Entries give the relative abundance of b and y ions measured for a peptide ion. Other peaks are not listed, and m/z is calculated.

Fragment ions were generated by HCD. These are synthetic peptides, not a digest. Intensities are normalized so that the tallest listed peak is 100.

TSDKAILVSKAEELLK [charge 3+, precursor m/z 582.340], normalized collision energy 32
[147.113,74] = y1
[187.144,1] = y3(2+)
[189.087,27] = b2
[260.197,32] = y2
[304.114,8] = b3
[308.669,2] = b6(2+)
[365.211,9] = b7(2+)
[373.281,17] = y3
[414.745,2] = b8(2+)
[415.753,23] = y7(2+)
[432.209,14] = b4
[458.261,1] = b9(2+)
[459.269,46] = y8(2+)
[502.324,17] = y4
[503.246,32] = b5
[508.803,21] = y9(2+)
[522.308,1] = b10(2+)
[557.827,7] = b11(2+)
[565.345,21] = y10(2+)
[616.330,78] = b6
[621.887,17] = y11(2+)
[631.366,27] = y5
[657.406,38] = y12(2+)
[686.870,17] = b13(2+)
[702.403,100] = y6
[721.453,24] = y13(2+)
[729.414,84] = b7
[743.412,15] = b14(2+)
[778.967,32] = y14(2+)
[799.954,3] = b15(2+)
[822.483,13] = y15(2+)
[828.483,33] = b8
[830.498,27] = y7
[915.515,9] = b9
[917.530,70] = y8
[1016.599,23] = y9
[1043.609,1] = b10
[1114.647,1] = b11
[1129.683,12] = y10
[1242.767,4] = y11
[1313.804,2] = y12
[1372.732,1] = b13
[1485.816,1] = b14

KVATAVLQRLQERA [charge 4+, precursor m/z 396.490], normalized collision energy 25
[246.156,1] = y2
[299.208,1] = b3
[338.533,7] = y8(3+)
[371.556,2] = y9(3+)
[375.199,1] = y3
[386.725,3] = y6(2+)
[400.255,3] = b4
[450.754,42] = y7(2+)
[471.293,27] = b5
[503.257,1] = y4
[507.296,100] = y8(2+)
[556.830,16] = y9(2+)
[570.361,10] = b6
[592.349,2] = y10(2+)
[616.341,1] = y5

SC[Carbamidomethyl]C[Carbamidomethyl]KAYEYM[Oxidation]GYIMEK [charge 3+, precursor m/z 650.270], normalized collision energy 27
[147.113,27] = y1
[248.070,25] = b2
[276.155,11] = y2
[407.196,29] = y3
[450.173,10] = b7(2+)
[520.280,12] = y4
[525.735,30] = y8(2+)
[531.705,23] = b8(2+)
[607.233,9] = b5
[740.365,100] = y6
[770.296,29] = b6
[851.370,68] = y13(2+)
[887.400,43] = y7
[899.339,43] = b7
[1050.464,34] = y8
[1062.402,11] = b8

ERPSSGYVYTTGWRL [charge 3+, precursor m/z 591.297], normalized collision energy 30
[132.102,26] = y1
[192.106,4] = b3(2+)
[279.138,5] = b5(2+)
[286.151,3] = b2
[288.203,4] = y2
[316.679,3] = y5(2+)
[389.180,11] = b7(2+)
[438.714,8] = b8(2+)
[474.282,11] = y3
[520.246,6] = b9(2+)
[531.304,51] = y4
[557.268,3] = b5
[570.770,3] = b10(2+)
[614.289,30] = b6
[632.352,65] = y5
[733.399,68] = y6
[777.353,100] = b7
[876.421,72] = b8
[896.462,56] = y7
[995.531,6] = y8
[1039.484,13] = b9

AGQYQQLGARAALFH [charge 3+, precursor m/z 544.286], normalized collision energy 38
[129.066,22] = b2
[156.077,100] = y1
[257.124,17] = b3
[303.145,18] = y2
[357.706,1] = y6(2+)
[393.224,1] = y7(2+)
[416.229,2] = y3
[420.188,5] = b4
[421.735,9] = y8(2+)
[478.277,6] = y9(2+)
[487.266,1] = y4
[537.278,1] = b10(2+)
[542.307,5] = y10(2+)
[548.246,1] = b5
[558.303,1] = y5
[606.336,3] = y11(2+)
[664.857,1] = b13(2+)
[687.867,3] = y12(2+)
[714.405,1] = y6
[780.408,1] = y14(2+)
[785.442,1] = y7
[842.463,7] = y8
[955.547,5] = y9
[1083.606,4] = y10
[1144.586,1] = b11
[1211.664,1] = y11
[1374.728,1] = y12

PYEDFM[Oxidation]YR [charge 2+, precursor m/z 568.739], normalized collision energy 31
[175.119,30] = y1
[261.123,68] = b2
[338.182,12] = y2
[390.166,15] = b3
[485.218,6] = y3
[505.193,13] = b4
[520.213,6] = y7(2+)
[632.286,29] = y4
[747.313,38] = y5
[876.356,100] = y6
[1039.419,69] = y7

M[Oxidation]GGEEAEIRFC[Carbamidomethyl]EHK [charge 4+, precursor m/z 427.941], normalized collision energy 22
[142.589,2] = y2(2+)
[147.113,8] = y1
[205.064,7] = b2
[207.111,4] = y3(2+)
[262.086,2] = b3
[284.172,4] = y2
[330.504,9] = y7(3+)
[373.519,4] = y8(3+)
[391.128,22] = b4
[397.198,27] = y9(3+)
[413.214,4] = y3
[438.711,10] = y6(2+)
[495.253,63] = y7(2+)
[520.171,36] = b5
[521.240,4] = y13(3+)
[559.774,100] = y8(2+)
[591.208,7] = b6
[595.293,42] = y9(2+)
[659.814,8] = y10(2+)

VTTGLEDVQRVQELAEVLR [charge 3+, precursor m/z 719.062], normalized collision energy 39
[175.119,100] = y1
[201.123,58] = b2
[288.203,9] = y2
[294.179,12] = y5(2+)
[387.271,9] = y3
[516.314,9] = y4
[587.351,7] = y5
[606.857,8] = y10(2+)
[670.886,11] = y11(2+)
[700.435,12] = y6
[720.420,31] = y12(2+)
[777.934,32] = y13(2+)
[842.455,37] = y14(2+)
[898.997,11] = y15(2+)
[927.508,29] = y16(2+)
[957.536,8] = y8
[978.031,30] = y17(2+)
[1028.555,15] = y18(2+)
[1056.605,6] = y9

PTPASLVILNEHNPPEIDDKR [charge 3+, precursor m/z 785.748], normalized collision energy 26
[175.119,5] = y1
[199.108,30] = b2
[303.214,16] = y2
[418.241,5] = y3
[485.254,5] = y8(2+)
[610.805,6] = y10(2+)
[732.347,10] = y12(2+)
[788.889,8] = y13(2+)
[845.431,16] = y14(2+)
[894.966,25] = y15(2+)
[951.508,9] = y16(2+)
[969.500,22] = y8
[969.502,22] = b18(2+)
[995.024,28] = y17(2+)
[1030.542,15] = y18(2+)
[1079.069,100] = y19(2+)
[1083.543,8] = y9
[1386.738,5] = b13

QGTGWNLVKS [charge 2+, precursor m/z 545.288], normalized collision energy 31
[106.050,5] = y1
[186.087,9] = b2
[234.145,100] = y2
[287.135,4] = b3
[333.213,21] = y3
[344.156,2] = b4
[373.713,2] = y6(2+)
[446.297,11] = y4
[452.748,1] = y8(2+)
[492.767,4] = b9(2+)
[560.340,29] = y5
[644.279,3] = b6
[746.420,12] = y6
[757.363,3] = b7
[803.441,17] = y7
[856.431,3] = b8
[904.489,11] = y8
[961.510,10] = y9

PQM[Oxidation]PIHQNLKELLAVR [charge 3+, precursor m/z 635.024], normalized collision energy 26
[175.119,7] = y1
[226.119,48] = b2
[345.224,3] = y3
[373.154,32] = b3
[414.769,5] = y7(2+)
[424.708,7] = b7(2+)
[458.309,5] = y4
[481.729,13] = b8(2+)
[528.332,2] = y9(2+)
[538.271,11] = b9(2+)
[571.393,11] = y5
[583.291,2] = b5
[592.362,9] = y10(2+)
[660.891,23] = y11(2+)
[666.840,2] = b11(2+)
[700.435,27] = y6
[720.350,7] = b6
[765.959,100] = y13(2+)
[828.530,17] = y7
[839.477,77] = y14(2+)
[864.977,3] = b15(2+)
[903.506,6] = y15(2+)
[941.614,6] = y8
[962.451,2] = b8
[1055.657,9] = y9

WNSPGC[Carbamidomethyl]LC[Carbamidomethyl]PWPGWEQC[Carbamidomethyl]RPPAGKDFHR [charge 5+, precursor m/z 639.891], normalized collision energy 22
[175.119,2] = y1
[301.130,3] = b2
[388.162,4] = b3
[459.246,1] = y3
[490.246,1] = y12(3+)
[512.770,1] = y9(2+)
[533.260,1] = y13(3+)
[542.236,1] = b5
[574.273,1] = y4
[595.286,1] = y14(3+)
[646.644,100] = y16(3+)
[702.266,7] = b6
[708.671,5] = y17(3+)
[734.865,1] = y12(2+)
[741.022,48] = y18(3+)
[794.365,5] = y19(3+)
[815.350,8] = b7
[892.426,1] = y14(2+)
[920.937,1] = y15(2+)
[969.463,14] = y16(2+)
[975.381,6] = b8